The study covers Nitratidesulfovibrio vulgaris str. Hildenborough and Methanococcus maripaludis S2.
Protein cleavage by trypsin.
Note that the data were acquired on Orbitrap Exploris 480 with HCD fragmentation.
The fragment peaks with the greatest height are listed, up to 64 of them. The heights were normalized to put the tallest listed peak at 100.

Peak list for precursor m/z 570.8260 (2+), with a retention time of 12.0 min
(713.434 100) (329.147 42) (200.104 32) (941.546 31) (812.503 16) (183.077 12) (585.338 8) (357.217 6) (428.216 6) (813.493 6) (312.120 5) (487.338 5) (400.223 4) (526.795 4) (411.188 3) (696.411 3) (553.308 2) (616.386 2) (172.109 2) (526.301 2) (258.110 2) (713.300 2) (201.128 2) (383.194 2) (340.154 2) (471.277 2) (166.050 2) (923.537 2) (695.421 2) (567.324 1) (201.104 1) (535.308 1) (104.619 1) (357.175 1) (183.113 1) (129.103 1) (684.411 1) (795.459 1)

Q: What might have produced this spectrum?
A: AQEVPEALRK
Confidence: firm

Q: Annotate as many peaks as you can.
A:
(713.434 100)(y6+) (329.147 42)(b3+) (200.104 32)(b2+) (941.546 31)(y8+) (812.503 16)(y7+) (183.077 12)(b2-NH3+) (585.338 8)(unknown) (357.217 6)(y6++) (428.216 6)(b4+) (813.493 6)(unknown) (312.120 5)(b3-NH3+) (487.338 5)(y4+) (400.223 4)(a4+) (526.795 4)(y9-NH3++) (411.188 3)(b4-NH3+) (696.411 3)(y6-NH3+) (553.308 2)(unknown) (616.386 2)(y5+) (172.109 2)(a2+) (526.301 2)(y9-H2O++) (258.110 2)(int. QE) (713.300 2)(unknown) (201.128 2)(unknown) (383.194 2)(unknown) (340.154 2)(unknown) (471.277 2)(y8++) (166.050 2)(unknown) (923.537 2)(y8-H2O+) (695.421 2)(y6-H2O+) (567.324 1)(int. PEALR) (201.104 1)(unknown) (535.308 1)(y9++) (104.619 1)(unknown) (357.175 1)(unknown) (183.113 1)(unknown) (129.103 1)(y1-H2O+) (684.411 1)(unknown) (795.459 1)(unknown)

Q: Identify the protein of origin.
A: Small ribosomal subunit protein uS5 (rpsE, Q72CG3, Nitratidesulfovibrio vulgaris), residues 50 to 59.